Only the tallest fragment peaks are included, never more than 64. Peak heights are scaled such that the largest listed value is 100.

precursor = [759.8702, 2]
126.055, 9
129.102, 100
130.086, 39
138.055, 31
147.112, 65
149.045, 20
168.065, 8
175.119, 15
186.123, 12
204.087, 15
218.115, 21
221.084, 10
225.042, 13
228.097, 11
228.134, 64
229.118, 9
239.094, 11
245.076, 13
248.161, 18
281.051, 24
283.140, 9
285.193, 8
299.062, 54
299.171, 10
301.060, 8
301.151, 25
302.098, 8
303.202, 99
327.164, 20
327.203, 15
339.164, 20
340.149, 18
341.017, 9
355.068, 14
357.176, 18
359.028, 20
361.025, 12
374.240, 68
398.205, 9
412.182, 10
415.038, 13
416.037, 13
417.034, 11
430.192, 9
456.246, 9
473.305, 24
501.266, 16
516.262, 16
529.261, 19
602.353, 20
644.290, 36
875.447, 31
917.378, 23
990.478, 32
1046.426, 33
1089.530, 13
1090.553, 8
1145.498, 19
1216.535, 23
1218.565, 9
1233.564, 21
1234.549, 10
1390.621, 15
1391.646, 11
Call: KGDEVDGTDEVAK[Formyl]K
Reliability: very likely
PTMs: formylation on K13
Molecular formula: C62H103N17O27
Theoretical neutral mass: 1517.7209 Da
Precursor mass error: +3.2 ppm
Explained intensity: 63%
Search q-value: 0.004
Protein's organism: Mus musculus
Observed mass: 1517.726 Da
Fragment assignments: y1-H2O 129.102 | y2 303.202 | y3 374.240 | y1 147.112 | int(AK[Formyl]) 228.134 | y1-NH3 130.086 | b6 644.290 | b10 1046.426 | y9 990.478 | y8 875.447 | b3 301.151 | y4 473.305 | b12 1216.535 | b9 917.378 | y5 602.353 | b11 1145.498 | b5 529.261 | a5 501.266 | y13 1390.621 | int(VAK[Formyl]) 327.203 | y10 1089.530 | int(DE) 245.076 | b2 186.123 | b4-H2O 412.182 | b3-H2O 283.140 | int(EVAK[Formyl]) 456.246 | b4 430.192 | int(EV) 229.118 | y11 1218.565 | int(GDE) 302.098 | y2-H2O 285.193

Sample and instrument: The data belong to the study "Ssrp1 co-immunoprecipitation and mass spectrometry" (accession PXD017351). Sample species: Mus musculus. Sample conditions: strain: E14 embryonic stem cells; material: cells; treatment: bait: 3HA-Ssrp1; extract: anti-HA immunoprecipitation. Enzyme used for proteolysis: trypsin. Tandem mass spectra were obtained on Q Exactive by means of HCD fragmentation.